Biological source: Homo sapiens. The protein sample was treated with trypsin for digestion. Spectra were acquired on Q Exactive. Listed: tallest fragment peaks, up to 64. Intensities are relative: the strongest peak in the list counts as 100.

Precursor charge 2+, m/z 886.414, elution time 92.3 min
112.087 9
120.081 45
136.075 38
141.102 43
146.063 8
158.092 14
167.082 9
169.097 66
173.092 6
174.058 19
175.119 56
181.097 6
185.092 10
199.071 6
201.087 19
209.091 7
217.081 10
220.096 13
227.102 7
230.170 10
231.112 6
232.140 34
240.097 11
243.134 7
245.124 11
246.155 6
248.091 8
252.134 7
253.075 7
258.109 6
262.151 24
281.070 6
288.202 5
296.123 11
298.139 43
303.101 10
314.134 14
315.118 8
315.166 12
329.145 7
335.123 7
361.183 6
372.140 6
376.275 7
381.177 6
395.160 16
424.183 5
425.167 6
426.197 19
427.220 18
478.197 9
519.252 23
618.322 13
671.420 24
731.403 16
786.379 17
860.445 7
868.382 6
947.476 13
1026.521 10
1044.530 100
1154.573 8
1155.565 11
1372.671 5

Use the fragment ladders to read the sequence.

Given a precursor m/z of 886.414 and a charge of 2+, the neutral mass equals 1770.813 Da.

Start at 19.018 (water plus a proton) and follow the y series from the C-terminus:
y1 175.119: +156.101 = R
y2 232.140: +57.021 = G
y3 361.183: +129.043 = E
y5 519.252: +158.069 = a gap that could be A + S, or G + T
y6 618.322: +99.070 = V
y7 731.403: +113.081 = L/I
y8 860.445: +129.042 = E
y9 947.476: +87.031 = S
y10 1044.530: +97.054 = P
y 1372.671: +328.141 = an unresolved gap
Subtract the last y ion from the whole peptide (MH+): 399.15 = an unresolved gap

b series, N-terminal residue first, counted from a proton (1.007):
b1 174.058: +173.051 = M with the terminal +42.01
b2 303.101: +129.043 = E

Joining the ladders at b 303.101 and y 1372.671: 97.06 = P

Putting the steps together: [Acetyl]-MEP[gap 328.141]PSELV[gap 158.069]EGR. This is not a full sequence. Each L may be isoleucine.

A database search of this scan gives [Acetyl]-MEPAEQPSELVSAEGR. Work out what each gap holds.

- AEQ: calculated 328.138, observed 328.141
- SA: calculated 158.069, observed 158.069
Whole peptide: calculated 1770.809 Da, measured 1770.813.

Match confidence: confident
Explained peaks: 112.087 -> immonium R-17 | 146.063 -> a1 | 158.092 -> y1-17 | 174.058 -> b1 | 175.119 -> y1 | 232.140 -> y2 | 240.097 -> int(AEG-18) | 258.109 -> int(AEG) | 296.123 -> int(PSE-18) | 298.139 -> int(EPA) | 303.101 -> b2 | 314.134 -> int(PSE) | 329.145 -> int(AEQ) | 361.183 -> y3 | 426.197 -> int(PAEQ) | 427.220 -> int(PSEL) | 519.252 -> y5 | 618.322 -> y6 | 731.403 -> y7 | 860.445 -> y8 | 947.476 -> y9 | 1026.521 -> y10-18 | 1044.530 -> y10 | 1154.573 -> y11-18 | 1155.565 -> y11-17 | 1372.671 -> y13